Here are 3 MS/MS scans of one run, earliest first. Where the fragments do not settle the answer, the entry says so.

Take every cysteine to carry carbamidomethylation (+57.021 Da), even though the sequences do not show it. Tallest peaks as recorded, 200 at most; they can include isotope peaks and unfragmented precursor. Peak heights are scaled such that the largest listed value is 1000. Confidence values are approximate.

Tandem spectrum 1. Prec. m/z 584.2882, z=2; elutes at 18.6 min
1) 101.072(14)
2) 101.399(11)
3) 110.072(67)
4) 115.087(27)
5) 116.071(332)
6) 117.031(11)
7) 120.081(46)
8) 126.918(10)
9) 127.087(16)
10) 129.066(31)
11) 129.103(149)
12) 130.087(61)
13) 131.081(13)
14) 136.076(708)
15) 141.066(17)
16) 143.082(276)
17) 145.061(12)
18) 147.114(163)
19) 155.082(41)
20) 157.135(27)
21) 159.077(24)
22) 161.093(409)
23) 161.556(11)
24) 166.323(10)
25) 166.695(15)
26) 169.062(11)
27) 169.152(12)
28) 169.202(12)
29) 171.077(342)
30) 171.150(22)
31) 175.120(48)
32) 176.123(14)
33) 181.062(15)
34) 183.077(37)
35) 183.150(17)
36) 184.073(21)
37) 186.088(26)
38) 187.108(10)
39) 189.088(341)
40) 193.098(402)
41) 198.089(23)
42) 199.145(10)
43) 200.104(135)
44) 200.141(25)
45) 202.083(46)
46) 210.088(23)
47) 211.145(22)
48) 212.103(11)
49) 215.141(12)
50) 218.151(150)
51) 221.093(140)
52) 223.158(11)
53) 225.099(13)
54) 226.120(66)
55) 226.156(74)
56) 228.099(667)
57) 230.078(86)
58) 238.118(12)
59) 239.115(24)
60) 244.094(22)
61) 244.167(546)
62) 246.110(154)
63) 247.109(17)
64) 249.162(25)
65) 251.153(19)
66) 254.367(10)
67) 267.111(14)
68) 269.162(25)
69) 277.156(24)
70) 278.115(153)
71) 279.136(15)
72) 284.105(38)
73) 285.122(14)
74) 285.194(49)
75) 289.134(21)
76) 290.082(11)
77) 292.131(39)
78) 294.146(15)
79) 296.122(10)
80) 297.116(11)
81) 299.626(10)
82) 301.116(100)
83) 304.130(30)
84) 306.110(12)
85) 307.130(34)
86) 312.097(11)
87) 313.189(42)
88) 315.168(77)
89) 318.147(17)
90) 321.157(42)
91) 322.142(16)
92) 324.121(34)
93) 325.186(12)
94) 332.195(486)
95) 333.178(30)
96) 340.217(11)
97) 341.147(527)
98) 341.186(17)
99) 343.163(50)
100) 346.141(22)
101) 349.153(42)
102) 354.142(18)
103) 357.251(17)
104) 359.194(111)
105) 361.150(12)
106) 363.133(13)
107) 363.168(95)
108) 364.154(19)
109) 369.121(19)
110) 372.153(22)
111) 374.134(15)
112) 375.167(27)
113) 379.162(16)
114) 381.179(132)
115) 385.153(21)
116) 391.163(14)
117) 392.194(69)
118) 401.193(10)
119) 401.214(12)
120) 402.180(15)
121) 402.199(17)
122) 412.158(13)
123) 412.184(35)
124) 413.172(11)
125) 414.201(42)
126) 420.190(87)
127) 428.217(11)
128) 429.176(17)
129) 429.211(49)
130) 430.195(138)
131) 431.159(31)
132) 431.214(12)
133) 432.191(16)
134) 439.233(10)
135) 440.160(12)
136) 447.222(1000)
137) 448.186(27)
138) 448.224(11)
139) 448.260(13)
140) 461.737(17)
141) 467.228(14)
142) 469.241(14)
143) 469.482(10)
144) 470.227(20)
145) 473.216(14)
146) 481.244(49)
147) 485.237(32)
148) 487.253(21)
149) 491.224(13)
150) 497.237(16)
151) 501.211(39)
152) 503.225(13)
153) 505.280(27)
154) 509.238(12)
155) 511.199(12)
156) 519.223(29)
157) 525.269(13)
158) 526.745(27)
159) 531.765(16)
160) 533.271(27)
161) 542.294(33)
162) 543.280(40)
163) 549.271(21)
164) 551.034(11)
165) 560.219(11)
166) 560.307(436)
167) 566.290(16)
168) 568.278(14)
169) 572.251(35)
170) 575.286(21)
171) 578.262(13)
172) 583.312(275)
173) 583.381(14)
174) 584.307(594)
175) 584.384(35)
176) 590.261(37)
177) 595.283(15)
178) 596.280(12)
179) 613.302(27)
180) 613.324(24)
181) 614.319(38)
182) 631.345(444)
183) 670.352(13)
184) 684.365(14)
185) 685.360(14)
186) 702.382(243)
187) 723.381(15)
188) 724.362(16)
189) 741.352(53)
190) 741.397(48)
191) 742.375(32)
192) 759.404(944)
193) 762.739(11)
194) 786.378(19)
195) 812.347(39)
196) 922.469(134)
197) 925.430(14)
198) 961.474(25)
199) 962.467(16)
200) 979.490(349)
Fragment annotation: 147.11 -> y1, 218.15 -> y2, 332.20 -> y3, 447.22 -> y4, 560.31 -> y5, 631.35 -> y6, 702.38 -> y7, 759.40 -> y8, 922.47 -> y9, 461.74 -> y9 2+, 979.49 -> y10, 189.09 -> b2, 246.11 -> b3, 129.10 -> y1-H2O, 130.09 -> y1-NH3, 200.14 -> y2-H2O, 315.17 -> y3-NH3, 429.21 -> y4-H2O, 430.20 -> y4-NH3, 543.28 -> y5-NH3, 614.32 -> y6-NH3, 685.36 -> y7-NH3, 742.38 -> y8-NH3, 531.77 -> y11-H2O 2+, 171.08 -> b2-H2O, 228.10 -> b3-H2O, 391.16 -> b4-H2O, 448.19 -> b5-H2O, 519.22 -> b6-H2O, 590.26 -> b7-H2O, 161.09 -> a2, 575.29 -> prec-H2O 2+, 101.07 -> internal GA-CO, 115.09 -> internal AA-CO, 129.07 -> internal GA, 131.08 -> internal TG-CO, 141.07 -> internal TG-H2O, 143.08 -> internal AA, 159.08 -> internal TG, 186.09 -> internal NA, 193.10 -> internal GY-CO, 200.10 -> internal GAA, 202.08 -> internal N(+0.98)N-CO, 221.09 -> internal GY, 230.08 -> internal N(+0.98)N, 278.12 -> internal GYG, 292.13 -> internal YGA, 301.12 -> internal N(+0.98)NA, 304.13 -> internal TGY-H2O, 313.19 -> internal GAAI, 322.14 -> internal TGY, 343.16 -> internal IN(+0.98)N, 349.15 -> internal GYGA, 363.17 -> internal YGAA, 379.16 -> internal TGYG, 414.20 -> internal AIN(+0.98)N, 136.08 -> imm. Y, 448.22 -> y4 M+1
Best hit: STGYGAAIN(+0.98)NAK (confidence 70%); else STGYGAAINN(+0.98)AK (confidence 25%)

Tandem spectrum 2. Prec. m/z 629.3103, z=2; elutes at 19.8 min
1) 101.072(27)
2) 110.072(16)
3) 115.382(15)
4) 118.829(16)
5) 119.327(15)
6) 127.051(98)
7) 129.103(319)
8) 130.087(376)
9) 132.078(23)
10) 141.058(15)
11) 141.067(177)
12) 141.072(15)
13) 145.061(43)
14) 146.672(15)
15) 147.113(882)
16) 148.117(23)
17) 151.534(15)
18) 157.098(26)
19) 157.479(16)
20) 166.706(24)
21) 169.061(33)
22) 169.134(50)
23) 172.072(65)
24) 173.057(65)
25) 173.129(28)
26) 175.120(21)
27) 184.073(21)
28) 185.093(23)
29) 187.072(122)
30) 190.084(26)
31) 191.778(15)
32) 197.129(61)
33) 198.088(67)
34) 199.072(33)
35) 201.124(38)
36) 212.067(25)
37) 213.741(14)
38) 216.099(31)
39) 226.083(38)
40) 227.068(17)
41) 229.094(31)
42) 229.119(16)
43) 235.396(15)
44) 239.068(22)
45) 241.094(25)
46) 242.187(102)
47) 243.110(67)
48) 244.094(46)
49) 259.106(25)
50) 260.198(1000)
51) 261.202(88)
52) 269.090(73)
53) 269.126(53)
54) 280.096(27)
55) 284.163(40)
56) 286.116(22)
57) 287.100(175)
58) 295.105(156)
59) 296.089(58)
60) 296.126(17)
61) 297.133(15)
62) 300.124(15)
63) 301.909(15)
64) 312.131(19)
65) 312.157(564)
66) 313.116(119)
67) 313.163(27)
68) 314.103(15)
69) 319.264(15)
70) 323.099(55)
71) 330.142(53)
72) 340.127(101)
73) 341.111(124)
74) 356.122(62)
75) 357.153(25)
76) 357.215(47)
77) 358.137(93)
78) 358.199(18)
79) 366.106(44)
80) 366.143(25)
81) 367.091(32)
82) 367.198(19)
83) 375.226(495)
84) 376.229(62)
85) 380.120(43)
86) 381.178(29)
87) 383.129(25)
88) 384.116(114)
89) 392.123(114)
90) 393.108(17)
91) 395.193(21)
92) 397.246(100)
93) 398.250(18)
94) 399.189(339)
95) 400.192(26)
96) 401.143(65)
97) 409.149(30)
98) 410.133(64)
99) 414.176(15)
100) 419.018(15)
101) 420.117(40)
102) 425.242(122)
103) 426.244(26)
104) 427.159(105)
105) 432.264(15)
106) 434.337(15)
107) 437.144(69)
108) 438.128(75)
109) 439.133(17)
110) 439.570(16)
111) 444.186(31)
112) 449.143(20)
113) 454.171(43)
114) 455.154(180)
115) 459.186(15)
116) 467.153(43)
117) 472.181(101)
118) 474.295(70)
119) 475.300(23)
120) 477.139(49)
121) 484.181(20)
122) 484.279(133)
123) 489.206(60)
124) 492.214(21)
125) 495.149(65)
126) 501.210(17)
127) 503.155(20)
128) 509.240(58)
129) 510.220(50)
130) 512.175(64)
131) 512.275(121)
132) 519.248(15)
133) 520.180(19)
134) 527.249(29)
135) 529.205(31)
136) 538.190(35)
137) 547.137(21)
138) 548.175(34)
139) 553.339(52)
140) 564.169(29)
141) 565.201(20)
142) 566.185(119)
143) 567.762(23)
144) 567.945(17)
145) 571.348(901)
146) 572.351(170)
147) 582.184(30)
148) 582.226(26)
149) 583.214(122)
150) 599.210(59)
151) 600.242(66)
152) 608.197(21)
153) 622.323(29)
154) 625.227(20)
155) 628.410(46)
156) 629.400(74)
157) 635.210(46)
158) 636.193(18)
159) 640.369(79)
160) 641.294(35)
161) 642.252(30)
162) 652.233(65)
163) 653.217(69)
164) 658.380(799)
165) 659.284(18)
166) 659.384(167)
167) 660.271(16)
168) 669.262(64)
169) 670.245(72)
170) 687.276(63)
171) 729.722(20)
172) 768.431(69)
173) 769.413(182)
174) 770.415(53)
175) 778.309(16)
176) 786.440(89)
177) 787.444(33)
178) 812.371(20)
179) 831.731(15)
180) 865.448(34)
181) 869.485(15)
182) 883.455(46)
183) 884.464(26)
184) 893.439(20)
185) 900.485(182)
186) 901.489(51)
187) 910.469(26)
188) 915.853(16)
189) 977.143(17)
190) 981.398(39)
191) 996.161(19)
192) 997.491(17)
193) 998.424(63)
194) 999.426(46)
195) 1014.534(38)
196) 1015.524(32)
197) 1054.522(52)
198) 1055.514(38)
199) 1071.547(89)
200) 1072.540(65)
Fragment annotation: 147.11 -> y1, 260.20 -> y2, 375.23 -> y3, 474.30 -> y4, 571.35 -> y5, 658.38 -> y6, 786.44 -> y7, 900.49 -> y8, 1014.53 -> y9, 1071.55 -> y10, 187.07 -> b2, 244.09 -> b3, 358.14 -> b4, 472.18 -> b5, 600.24 -> b6, 687.28 -> b7, 998.42 -> b10, 129.10 -> y1-H2O, 130.09 -> y1-NH3, 242.19 -> y2-H2O, 357.22 -> y3-H2O, 358.20 -> y3-NH3, 553.34 -> y5-H2O, 640.37 -> y6-H2O, 768.43 -> y7-H2O, 769.41 -> y7-NH3, 883.46 -> y8-NH3, 997.49 -> y9-NH3, 1054.52 -> y10-NH3, 169.06 -> b2-H2O, 226.08 -> b3-H2O, 227.07 -> b3-NH3, 340.13 -> b4-H2O, 341.11 -> b4-NH3, 454.17 -> b5-H2O, 455.15 -> b5-NH3, 582.23 -> b6-H2O, 583.21 -> b6-NH3, 669.26 -> b7-H2O, 670.25 -> b7-NH3, 981.40 -> b10-NH3, 216.10 -> a3, 330.14 -> a4, 444.19 -> a5, 145.06 -> internal N(+0.98)G-CO, 157.10 -> internal SP-CO, 169.13 -> internal PV-CO, 172.07 -> internal GN, 173.06 -> internal N(+0.98)G, 185.09 -> internal SP, 197.13 -> internal PV, 201.12 -> internal DI-CO, 229.09 -> internal NN, 229.12 -> internal DI, 243.11 -> internal NQ, 284.16 -> internal SPV, 286.12 -> internal GNN, 287.10 -> internal N(+0.98)GN, 312.16 -> internal PVD, 357.15 -> internal NNQ, 399.19 -> internal SPVD, 401.14 -> internal N(+0.98)GNN, 414.18 -> internal GNNQ, 425.24 -> internal PVDI, 101.07 -> imm. Q, 148.12 -> y1 M+1, 261.20 -> y2 M+1, 313.16 -> internal PVD M+1, 376.23 -> y3 M+1, 400.19 -> internal SPVD M+1, 426.24 -> internal PVDI M+1, 475.30 -> y4 M+1, 572.35 -> y5 M+1, 659.38 -> y6 M+1, 770.42 -> y7-NH3 M+1, 787.44 -> y7 M+1, 884.46 -> y8-NH3 M+1, 901.49 -> y8 M+1, 999.43 -> b10 M+1
Best hit: AN(+0.98)GNNQSPVDIK (confidence 99%)

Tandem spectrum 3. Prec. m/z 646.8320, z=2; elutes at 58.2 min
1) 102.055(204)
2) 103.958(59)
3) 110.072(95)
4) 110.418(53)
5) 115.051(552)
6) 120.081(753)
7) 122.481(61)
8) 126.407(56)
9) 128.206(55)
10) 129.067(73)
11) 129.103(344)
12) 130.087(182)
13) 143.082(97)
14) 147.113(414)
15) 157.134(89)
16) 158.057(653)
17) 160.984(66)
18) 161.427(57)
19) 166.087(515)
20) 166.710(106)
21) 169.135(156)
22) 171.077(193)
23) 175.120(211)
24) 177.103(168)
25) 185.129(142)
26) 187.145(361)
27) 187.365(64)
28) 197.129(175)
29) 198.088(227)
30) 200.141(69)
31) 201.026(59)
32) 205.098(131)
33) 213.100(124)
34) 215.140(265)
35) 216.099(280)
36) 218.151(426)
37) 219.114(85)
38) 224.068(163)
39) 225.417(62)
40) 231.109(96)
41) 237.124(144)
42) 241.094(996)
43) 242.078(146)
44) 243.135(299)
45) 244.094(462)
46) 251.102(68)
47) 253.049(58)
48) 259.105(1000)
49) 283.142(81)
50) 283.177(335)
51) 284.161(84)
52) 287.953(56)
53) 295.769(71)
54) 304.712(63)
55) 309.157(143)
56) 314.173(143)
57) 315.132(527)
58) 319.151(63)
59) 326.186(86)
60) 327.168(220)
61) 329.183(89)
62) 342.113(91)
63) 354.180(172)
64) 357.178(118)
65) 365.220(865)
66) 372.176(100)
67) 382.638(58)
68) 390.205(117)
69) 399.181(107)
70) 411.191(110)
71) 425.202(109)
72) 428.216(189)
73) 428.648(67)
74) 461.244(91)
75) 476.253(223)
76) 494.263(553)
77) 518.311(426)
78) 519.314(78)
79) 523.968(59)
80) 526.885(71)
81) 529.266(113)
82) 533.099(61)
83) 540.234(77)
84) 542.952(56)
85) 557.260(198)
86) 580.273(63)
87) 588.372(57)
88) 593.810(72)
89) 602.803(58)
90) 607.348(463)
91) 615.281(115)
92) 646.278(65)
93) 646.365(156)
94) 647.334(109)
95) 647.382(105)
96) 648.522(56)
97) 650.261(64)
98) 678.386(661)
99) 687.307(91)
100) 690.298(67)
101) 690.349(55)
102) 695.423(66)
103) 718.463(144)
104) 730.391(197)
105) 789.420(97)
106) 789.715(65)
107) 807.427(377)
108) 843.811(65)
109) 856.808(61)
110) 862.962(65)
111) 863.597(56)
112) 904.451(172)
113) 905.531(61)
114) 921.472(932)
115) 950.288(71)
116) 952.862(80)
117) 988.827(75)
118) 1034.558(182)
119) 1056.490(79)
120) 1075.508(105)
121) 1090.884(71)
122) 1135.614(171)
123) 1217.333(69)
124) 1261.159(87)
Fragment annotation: 147.11 -> y1, 218.15 -> y2, 365.22 -> y3, 494.26 -> y4, 607.35 -> y5, 678.39 -> y6, 807.43 -> y7, 921.47 -> y8, 461.24 -> y8 2+, 1034.56 -> y9, 1135.61 -> y10, 158.06 -> b1, 259.11 -> b2, 615.28 -> b5, 1075.51 -> b9, 129.10 -> y1-H2O, 130.09 -> y1-NH3, 200.14 -> y2-H2O, 476.25 -> y4-H2O, 789.42 -> y7-H2O, 904.45 -> y8-NH3, 241.09 -> b2-H2O, 242.08 -> b2-NH3, 354.18 -> b3-H2O, 231.11 -> a2, 157.13 -> internal AL-CO, 185.13 -> internal AL, 187.15 -> internal TL-CO, 197.13 -> internal TL-H2O, 215.14 -> internal TL, 216.10 -> internal NE-CO, 219.11 -> internal FA, 243.14 -> internal LE, 244.09 -> internal NE, 314.17 -> internal EAL, 315.13 -> internal NEA, 329.18 -> internal TLN, 357.18 -> internal LNE, 390.21 -> internal LEF, 428.22 -> internal LNEA, 102.06 -> imm. E, 120.08 -> imm. F
Best hit: (+43.01)-NTLNEALEFAK (confidence 99%)

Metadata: Sample origin: Homo sapiens. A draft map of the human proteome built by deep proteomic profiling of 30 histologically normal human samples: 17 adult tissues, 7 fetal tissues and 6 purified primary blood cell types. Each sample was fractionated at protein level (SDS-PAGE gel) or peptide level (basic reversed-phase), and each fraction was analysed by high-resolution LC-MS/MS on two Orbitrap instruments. The sample: clinical group: histologically normal; time: adult; material: liver; extract: basic reversed-phase peptide fractionation; method: basic reversed-phase fractionation, LTQ Orbitrap Velos; fraction: 05. Fragmentation | HCD.